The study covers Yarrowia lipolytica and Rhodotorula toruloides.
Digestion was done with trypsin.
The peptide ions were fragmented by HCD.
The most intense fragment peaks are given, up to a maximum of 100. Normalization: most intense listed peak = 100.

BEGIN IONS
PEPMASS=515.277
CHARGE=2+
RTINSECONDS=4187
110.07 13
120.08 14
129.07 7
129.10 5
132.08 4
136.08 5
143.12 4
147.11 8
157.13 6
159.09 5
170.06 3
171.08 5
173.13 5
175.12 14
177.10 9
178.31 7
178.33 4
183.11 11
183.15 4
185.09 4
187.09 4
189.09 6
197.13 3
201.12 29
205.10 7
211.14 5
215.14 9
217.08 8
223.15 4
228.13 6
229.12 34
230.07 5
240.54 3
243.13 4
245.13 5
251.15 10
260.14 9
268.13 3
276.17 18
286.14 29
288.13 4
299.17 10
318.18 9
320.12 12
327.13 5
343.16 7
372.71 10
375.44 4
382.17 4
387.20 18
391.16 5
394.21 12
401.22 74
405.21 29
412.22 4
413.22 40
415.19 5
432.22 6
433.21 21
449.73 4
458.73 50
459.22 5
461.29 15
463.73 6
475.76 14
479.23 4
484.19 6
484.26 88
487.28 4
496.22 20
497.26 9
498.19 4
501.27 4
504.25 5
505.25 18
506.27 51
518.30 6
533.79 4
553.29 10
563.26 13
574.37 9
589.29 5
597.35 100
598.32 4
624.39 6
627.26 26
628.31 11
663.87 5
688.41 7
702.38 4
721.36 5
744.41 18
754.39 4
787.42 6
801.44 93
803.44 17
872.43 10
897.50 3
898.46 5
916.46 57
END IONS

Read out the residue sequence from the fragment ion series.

Neutral precursor mass: 1028.539 Da, from m/z 515.277 at charge 2+.

Here is the y series, read from the C-terminus and starting from water plus a proton (19.018):
y1 175.12: +156.10 = R
y2 276.17: +101.05 = T
y3 413.22: +137.05 = H
y4 484.26: +71.04 = A
y5 597.35: +113.09 = L/I
y6 744.41: +147.06 = F
y7 801.44: +57.03 = G
y8 916.46: +115.02 = D
Spacing between the final y ion and MH+: 113.09 = L/I

From the N-terminus, the b series, with one proton (1.007) as its origin:
b2 229.12: +228.11 = a mass that would fit D + L/I, or E + V, or M + P
b3 286.14: +57.02 = G
b4 433.21: +147.07 = F
b 754.39: +321.18 = a gap, not read here
Remainder from the last b ion to MH+ minus water: 257.15 = a mass that would fit E + K, or R + T

This spectrum was matched to LDGFLAHTR, which has a computed mass of 1028.540 Da. Telling L from I takes more than these masses.

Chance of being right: 99%
Assignments: 175.12 is y1 +R; 276.17 is y2 +T; 413.22 is y3 +H; 484.26 is y4 +A; 597.35 is y5 +L; 299.17 is y5^2+; 744.41 is y6 +F; 372.71 is y6^2+; 801.44 is y7 +G; 401.22 is y7^2+; 916.46 is y8 +D; 458.73 is y8^2+; 229.12 is b2 +LD; 286.14 is b3 +G; 433.21 is b4 +F; 754.39 is b7 +LAH; 898.46 is y8-18; 449.73 is y8-18^2+; 268.13 is b3-18; 415.19 is b4-18; 201.12 is a2; 405.21 is a4; 506.27 is p-18^2+; 177.10 is internal GF-28; 205.10 is internal GF; 318.18 is internal GFL; 320.12 is internal DGF; 110.07 is imm. H; 120.08 is imm. F